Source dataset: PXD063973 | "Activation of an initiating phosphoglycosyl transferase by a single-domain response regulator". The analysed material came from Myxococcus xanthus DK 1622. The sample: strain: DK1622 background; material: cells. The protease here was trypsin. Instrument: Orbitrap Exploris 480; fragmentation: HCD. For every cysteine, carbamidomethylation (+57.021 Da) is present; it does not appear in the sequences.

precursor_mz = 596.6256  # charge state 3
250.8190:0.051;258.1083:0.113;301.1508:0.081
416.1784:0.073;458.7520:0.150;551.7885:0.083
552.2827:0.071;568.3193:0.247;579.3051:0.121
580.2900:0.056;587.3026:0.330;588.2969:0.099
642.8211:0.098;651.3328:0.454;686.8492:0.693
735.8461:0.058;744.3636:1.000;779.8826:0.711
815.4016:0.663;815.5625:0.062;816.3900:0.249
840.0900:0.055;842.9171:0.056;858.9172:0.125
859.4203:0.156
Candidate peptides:
- ASAADAQAADREQTQVR (almost certain)
PTMs: none
Elemental formula: C70H118N26O29
Monoisotopic mass: 1786.8558 Da
Precursor mass error: -0.5 ppm
Explained intensity: 82%
Bond coverage: 9 of 16
Order not shown by the fragments: A9-D10, R11-R17
Labelled peaks:
250.8190:0.051 ?;258.1083:0.113 internal EQ;301.1508:0.081 b4
416.1784:0.073 b5;458.7520:0.150 y7 2+;551.7885:0.083 y9 2+
552.2827:0.071 ?;568.3193:0.247 ?;579.3051:0.121 ?
580.2900:0.056 ?;587.3026:0.330 y10 2+;588.2969:0.099 ?
642.8211:0.098 y11-NH3 2+;651.3328:0.454 y11 2+;686.8492:0.693 y12 2+
735.8461:0.058 y13-NH3 2+;744.3636:1.000 y13 2+;779.8826:0.711 y14 2+
815.4016:0.663 y15 2+;815.5625:0.062 ?;816.3900:0.249 ?
840.0900:0.055 ?;842.9171:0.056 ?;858.9172:0.125 y16 2+
859.4203:0.156 y16 2+ isotope